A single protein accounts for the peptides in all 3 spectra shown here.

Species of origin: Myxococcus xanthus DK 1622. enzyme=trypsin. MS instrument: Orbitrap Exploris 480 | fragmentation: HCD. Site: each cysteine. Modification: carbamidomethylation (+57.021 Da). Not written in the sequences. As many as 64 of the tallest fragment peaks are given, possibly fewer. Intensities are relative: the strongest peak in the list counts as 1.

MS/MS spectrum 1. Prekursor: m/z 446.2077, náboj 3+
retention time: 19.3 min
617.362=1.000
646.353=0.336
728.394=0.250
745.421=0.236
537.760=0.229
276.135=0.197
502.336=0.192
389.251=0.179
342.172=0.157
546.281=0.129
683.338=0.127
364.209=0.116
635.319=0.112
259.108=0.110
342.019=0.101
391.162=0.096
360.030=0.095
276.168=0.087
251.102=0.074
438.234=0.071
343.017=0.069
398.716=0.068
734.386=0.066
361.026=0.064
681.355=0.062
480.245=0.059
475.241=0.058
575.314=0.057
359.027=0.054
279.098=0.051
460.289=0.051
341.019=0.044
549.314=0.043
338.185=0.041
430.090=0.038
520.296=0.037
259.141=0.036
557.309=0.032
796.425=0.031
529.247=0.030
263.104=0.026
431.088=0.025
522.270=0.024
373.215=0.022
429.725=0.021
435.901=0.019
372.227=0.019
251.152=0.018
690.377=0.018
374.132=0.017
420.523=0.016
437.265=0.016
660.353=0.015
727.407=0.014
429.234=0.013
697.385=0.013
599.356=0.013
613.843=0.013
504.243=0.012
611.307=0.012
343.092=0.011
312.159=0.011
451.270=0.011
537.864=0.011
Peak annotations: {"263.104": "b2", "338.185": "y2", "342.172": "y5++", "398.716": "y6++", "475.241": "y3", "480.245": "y7++", "529.247": "y4-NH3", "537.760": "y8++", "546.281": "y4", "683.338": "y5", "796.425": "y6"}
Likeliest peptide: DFDYLHAHYR, probability 0.99

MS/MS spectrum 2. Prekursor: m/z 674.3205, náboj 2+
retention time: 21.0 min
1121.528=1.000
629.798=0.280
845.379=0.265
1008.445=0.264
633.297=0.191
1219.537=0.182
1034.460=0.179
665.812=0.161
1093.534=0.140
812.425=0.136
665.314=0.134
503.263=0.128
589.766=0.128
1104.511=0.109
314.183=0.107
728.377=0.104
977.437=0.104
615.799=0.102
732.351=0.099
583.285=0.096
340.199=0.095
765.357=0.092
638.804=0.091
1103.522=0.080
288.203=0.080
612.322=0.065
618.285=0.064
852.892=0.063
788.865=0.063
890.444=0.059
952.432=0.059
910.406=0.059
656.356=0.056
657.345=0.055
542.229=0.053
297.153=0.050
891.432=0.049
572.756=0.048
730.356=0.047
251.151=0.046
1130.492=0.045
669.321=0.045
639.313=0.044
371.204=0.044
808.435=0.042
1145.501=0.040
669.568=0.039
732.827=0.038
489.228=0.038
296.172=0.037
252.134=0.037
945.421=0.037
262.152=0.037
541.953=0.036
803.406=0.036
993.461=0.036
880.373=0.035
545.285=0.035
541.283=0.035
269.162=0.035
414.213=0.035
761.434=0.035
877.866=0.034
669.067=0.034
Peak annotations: {"251.151": "LH internal", "296.172": "b3-H2O", "297.153": "b3-NH3", "314.183": "b3", "340.199": "y3", "371.204": "b4", "414.213": "YLH internal", "503.263": "y4", "572.756": "y10-H2O++", "583.285": "b6", "618.285": "y5", "629.798": "b11++", "665.314": "p-H2O++", "665.812": "p-NH3++", "730.356": "b7", "765.357": "y6", "845.379": "b8", "977.437": "y8", "1008.445": "b9", "1034.460": "y9", "1093.534": "a10", "1103.522": "b10-H2O", "1104.511": "b10-NH3", "1121.528": "b10", "1145.501": "y10-NH3", "1219.537": "y11"}
Likeliest peptide: KGQGPDFDYLHA, probability 0.99

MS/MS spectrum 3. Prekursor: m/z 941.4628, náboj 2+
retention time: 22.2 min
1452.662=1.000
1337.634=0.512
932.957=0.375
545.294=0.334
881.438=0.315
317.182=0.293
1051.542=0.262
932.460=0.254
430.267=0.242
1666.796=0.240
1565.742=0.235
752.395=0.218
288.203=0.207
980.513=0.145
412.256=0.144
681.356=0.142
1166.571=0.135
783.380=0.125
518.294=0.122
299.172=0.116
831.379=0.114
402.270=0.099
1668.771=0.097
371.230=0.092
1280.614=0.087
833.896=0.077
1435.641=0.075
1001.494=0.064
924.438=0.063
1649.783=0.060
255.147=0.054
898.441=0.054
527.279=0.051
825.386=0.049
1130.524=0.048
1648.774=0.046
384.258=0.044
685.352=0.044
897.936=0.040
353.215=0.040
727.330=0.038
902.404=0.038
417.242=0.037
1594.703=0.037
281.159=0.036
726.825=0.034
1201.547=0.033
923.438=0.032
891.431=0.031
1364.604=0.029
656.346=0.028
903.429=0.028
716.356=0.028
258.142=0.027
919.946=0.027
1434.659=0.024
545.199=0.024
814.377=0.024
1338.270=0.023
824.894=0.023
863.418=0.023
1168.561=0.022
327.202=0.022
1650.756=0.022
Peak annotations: {"288.203": "y2", "299.172": "b3-H2O", "317.182": "b3", "402.270": "a4", "412.256": "b4-H2O", "417.242": "y3", "430.267": "b4", "518.294": "y4", "527.279": "b5-H2O", "545.294": "b5", "681.356": "y5", "716.356": "b7", "726.825": "y13++", "727.330": "y13++ 13C", "752.395": "y6", "783.380": "y14++", "824.894": "y15-H2O++", "825.386": "y15-NH3++", "831.379": "b8", "833.896": "y15++", "863.418": "y7-H2O", "881.438": "y7", "897.936": "y16++", "898.441": "y16++ 13C", "932.460": "p-H2O++", "932.957": "p-NH3++", "980.513": "y8", "1001.494": "b10", "1051.542": "y9", "1130.524": "b11", "1166.571": "y10", "1280.614": "y11", "1337.634": "y12", "1434.659": "y13-H2O", "1435.641": "y13-NH3", "1452.662": "y13", "1565.742": "y14", "1648.774": "y15-H2O", "1649.783": "y15-NH3", "1666.796": "y15"}
Likeliest peptide: SKTIN(+0.98)GNDAVEAYTELR, probability 0.99

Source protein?
2-oxoisovalerate dehydrogenase subunit alpha (MXAN_4564, Q1D3P1).

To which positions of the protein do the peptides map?
KGQGPDFDYLHA (70-81), DFDYLHAHYR (75-84), SKTINGNDAVEAYTELR (223-239).

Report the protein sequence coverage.
covered=32; length=336 residues; coverage=10%